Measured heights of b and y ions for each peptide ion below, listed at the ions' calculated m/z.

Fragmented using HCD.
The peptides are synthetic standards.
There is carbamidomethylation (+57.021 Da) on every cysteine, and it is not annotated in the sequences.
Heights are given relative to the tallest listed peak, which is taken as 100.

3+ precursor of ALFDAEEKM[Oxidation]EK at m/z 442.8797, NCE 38
(147.113, 100.0) [y1]
(185.128, 56.0) [b2]
(276.155, 18.0) [y2]
(340.668, 5.0) [y5^2]
(405.189, 20.0) [y6^2]
(423.191, 62.0) [y3]
(440.708, 37.0) [y7^2]
(447.224, 3.0) [b4]
(498.221, 31.0) [y8^2]
(551.286, 34.0) [y4]
(571.755, 10.0) [y9^2]
(680.328, 34.0) [y5]
(809.371, 19.0) [y6]
(880.408, 21.0) [y7]
(995.435, 13.0) [y8]

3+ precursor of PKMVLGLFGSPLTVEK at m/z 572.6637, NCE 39
(147.113, 24.0) [y1]
(226.155, 40.0) [b2]
(276.155, 33.0) [y2]
(295.181, 5.0) [y5^2]
(343.708, 47.0) [y6^2]
(357.195, 16.0) [b3]
(375.224, 34.0) [y3]
(456.264, 18.0) [b4]
(476.271, 73.0) [y4]
(489.269, 1.0) [y9^2]
(569.348, 11.0) [b5]
(589.356, 28.0) [y5]
(626.369, 48.0) [b6]
(671.384, 2.0) [b13^2]
(686.408, 100.0) [y6]
(739.453, 37.0) [b7]
(773.440, 37.0) [y7]
(830.462, 72.0) [y8]
(886.522, 2.0) [b8]
(943.543, 3.0) [b9]
(977.530, 18.0) [y9]
(1030.575, 2.0) [b10]
(1147.636, 2.0) [y11]

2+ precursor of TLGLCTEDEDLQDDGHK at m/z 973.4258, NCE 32
(147.113, 4.0) [y1]
(215.139, 42.0) [b2]
(272.160, 100.0) [b3]
(284.172, 8.0) [y2]
(341.193, 32.0) [y3]
(385.245, 12.0) [b4]
(456.220, 26.0) [y4]
(545.275, 3.0) [b5]
(571.247, 26.0) [y5]
(650.768, 2.0) [y11^2]
(699.306, 15.0) [y6]
(701.292, 3.0) [y12^2]
(781.307, 11.0) [y13^2]
(812.390, 29.0) [y7]
(837.849, 2.0) [y14^2]
(866.360, 8.0) [y15^2]
(890.392, 1.0) [b8]
(922.902, 1.0) [y16^2]
(927.417, 18.0) [y8]
(1056.459, 20.0) [y9]
(1171.486, 33.0) [y10]
(1300.529, 21.0) [y11]
(1401.576, 34.0) [y12]
(1561.607, 23.0) [y13]
(1731.713, 7.0) [y15]

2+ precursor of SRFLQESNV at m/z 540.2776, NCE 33
(118.086, 19.0) [y1]
(232.129, 28.0) [y2]
(244.140, 16.0) [b2]
(316.679, 12.0) [b5^2]
(319.161, 5.0) [y3]
(381.201, 8.0) [b6^2]
(391.209, 15.0) [b3]
(424.717, 3.0) [b7^2]
(504.293, 76.0) [b4]
(576.262, 1.0) [y5]
(632.352, 100.0) [b5]
(761.394, 85.0) [b6]
(848.426, 50.0) [b7]
(962.469, 58.0) [b8]

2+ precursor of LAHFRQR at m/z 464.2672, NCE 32
(175.119, 74.5) [y1]
(185.128, 14.9) [b2]
(303.178, 25.5) [y2]
(303.677, 8.5) [y4^2]
(322.187, 55.3) [b3]
(372.207, 100.0) [y5^2]
(407.725, 59.6) [y6^2]
(459.279, 10.6) [y3]
(469.256, 6.4) [b4]
(606.347, 21.3) [y4]
(625.357, 25.5) [b5]
(743.406, 8.5) [y5]
(753.415, 17.0) [b6]
(814.443, 2.1) [y6]

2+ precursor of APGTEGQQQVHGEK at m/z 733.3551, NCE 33
(147.113, 6.0) [y1]
(169.097, 12.0) [b2]
(226.119, 6.0) [b3]
(276.155, 4.0) [y2]
(327.166, 8.0) [b4]
(333.177, 38.0) [y3]
(456.209, 10.0) [b5]
(470.236, 36.0) [y4]
(505.754, 3.0) [y9^2]
(513.230, 1.0) [b6]
(567.270, 4.0) [b11^2]
(569.304, 11.0) [y5]
(595.781, 3.0) [b12^2]
(620.799, 8.0) [y11^2]
(641.289, 4.0) [b7]
(649.310, 17.0) [y12^2]
(660.302, 13.0) [b13^2]
(697.363, 9.0) [y6]
(697.837, 100.0) [y13^2]
(769.348, 2.0) [b8]
(825.421, 10.0) [y7]
(897.406, 5.0) [b9]
(953.480, 5.0) [y8]
(996.474, 9.0) [b10]
(1010.501, 36.0) [y9]
(1133.533, 9.0) [b11]
(1139.544, 18.0) [y10]
(1240.592, 5.0) [y11]
(1297.613, 24.0) [y12]
(1319.597, 1.0) [b13]
(1394.666, 2.0) [y13]

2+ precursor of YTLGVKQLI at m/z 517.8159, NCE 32
(132.102, 49.0) [y1]
(245.186, 32.0) [y2]
(265.118, 73.0) [b2]
(373.245, 13.0) [y3]
(435.224, 11.0) [b4]
(501.340, 54.0) [y4]
(534.292, 11.0) [b5]
(600.408, 16.0) [y5]
(657.429, 83.0) [y6]
(662.387, 13.0) [b6]
(770.513, 100.0) [y7]
(790.446, 55.0) [b7]
(871.561, 33.0) [y8]
(903.530, 25.0) [b8]

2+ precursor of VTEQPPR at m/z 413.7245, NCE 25
(175.119, 11.0) [y1]
(201.123, 35.0) [b2]
(272.172, 5.0) [y2]
(364.190, 13.0) [y6^2]
(369.224, 92.0) [y3]
(458.225, 4.0) [b4]
(497.283, 44.0) [y4]
(626.326, 100.0) [y5]
(727.373, 57.0) [y6]

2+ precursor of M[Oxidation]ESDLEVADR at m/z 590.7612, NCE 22
(175.119, 9.0) [y1]
(277.085, 70.0) [b2]
(290.146, 11.0) [y2]
(361.183, 50.0) [y3]
(364.117, 17.0) [b3]
(460.251, 40.0) [y4]
(479.144, 19.0) [b4]
(589.294, 51.0) [y5]
(592.228, 18.0) [b5]
(702.378, 24.0) [y6]
(721.271, 14.0) [b6]
(817.405, 31.0) [y7]
(820.339, 13.0) [b7]
(891.376, 4.0) [b8]
(904.437, 100.0) [y8]
(1006.403, 4.0) [b9]
(1033.480, 11.0) [y9]

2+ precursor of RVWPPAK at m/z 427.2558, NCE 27
(147.113, 68.0) [y1]
(218.150, 3.0) [y2]
(270.158, 67.0) [b4^2]
(315.203, 25.0) [y3]
(318.684, 9.0) [b5^2]
(354.203, 2.0) [b6^2]
(412.255, 47.0) [y4]
(442.256, 73.0) [b3]
(539.309, 17.0) [b4]
(598.335, 5.0) [y5]
(636.362, 1.0) [b5]
(707.399, 100.0) [b6]

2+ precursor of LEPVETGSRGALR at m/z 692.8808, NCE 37
(175.119, 19.0) [y1]
(243.134, 8.0) [b2]
(288.203, 1.0) [y2]
(340.187, 1.0) [b3]
(409.236, 16.0) [y8^2]
(416.262, 5.0) [y4]
(473.757, 1.0) [y9^2]
(571.817, 100.0) [y11^2]
(636.339, 7.0) [y12^2]
(716.416, 2.0) [y7]
(817.464, 2.0) [y8]
(946.506, 2.0) [y9]
(1045.575, 2.0) [y10]
(1097.559, 1.0) [b11]
(1142.628, 7.0) [y11]
(1210.643, 4.0) [b12]

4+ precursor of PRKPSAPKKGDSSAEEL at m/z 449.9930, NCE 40
(132.102, 100.0) [y1]
(254.161, 30.0) [b2]
(283.674, 5.0) [b5^2]
(319.193, 18.0) [b6^2]
(367.719, 6.0) [b7^2]
(382.256, 25.0) [b3]
(417.239, 3.0) [b12^3]
(431.767, 8.0) [b8^2]
(446.249, 9.0) [b13^3]
(469.928, 11.0) [b14^3]
(495.814, 4.0) [b9^2]
(524.325, 6.0) [b10^2]
(566.341, 4.0) [b5]
(581.838, 14.0) [b11^2]
(625.354, 7.0) [b12^2]
(637.378, 51.0) [b6]
(668.870, 18.0) [b13^2]
(704.389, 27.0) [b14^2]
(734.431, 7.0) [b7]
(768.910, 6.0) [b15^2]
(772.402, 5.0) [y15^2]
(862.526, 15.0) [b8]

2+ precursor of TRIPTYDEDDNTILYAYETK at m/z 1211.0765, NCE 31
(147.113, 16.7) [y1]
(248.160, 100.0) [y2]
(258.156, 16.7) [b2]
(371.240, 25.0) [b3]
(377.203, 33.3) [y3]
(540.266, 83.3) [y4]
(611.304, 83.3) [y5]
(711.313, 66.7) [b12^2]
(732.404, 8.3) [b6]
(767.855, 25.0) [b13^2]
(774.367, 75.0) [y6]
(824.397, 25.0) [b14^2]
(847.431, 58.3) [b7]
(887.451, 50.0) [y7]
(905.928, 16.7) [b15^2]
(941.447, 8.3) [b16^2]
(976.473, 16.7) [b8]
(1000.535, 8.3) [y8]
(1091.500, 33.3) [b9]
(1206.527, 33.3) [b10]
(1215.626, 16.7) [y10]
(1320.570, 8.3) [b11]
(1421.618, 16.7) [b12]
(1534.702, 16.7) [b13]
(1647.786, 16.7) [b14]

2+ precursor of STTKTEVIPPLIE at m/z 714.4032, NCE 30
(148.060, 9.0) [y1]
(189.087, 1.0) [b2]
(261.145, 21.0) [y2]
(430.740, 3.0) [b8^2]
(471.281, 9.0) [y4]
(479.266, 14.0) [b9^2]
(519.277, 2.0) [b5]
(527.793, 5.0) [b10^2]
(568.334, 100.0) [y5]
(584.335, 2.0) [b11^2]
(648.320, 4.0) [b6]
(747.388, 12.0) [b7]
(860.472, 45.0) [b8]
(957.525, 3.0) [b9]
(1054.578, 2.0) [b10]
(1167.662, 14.0) [b11]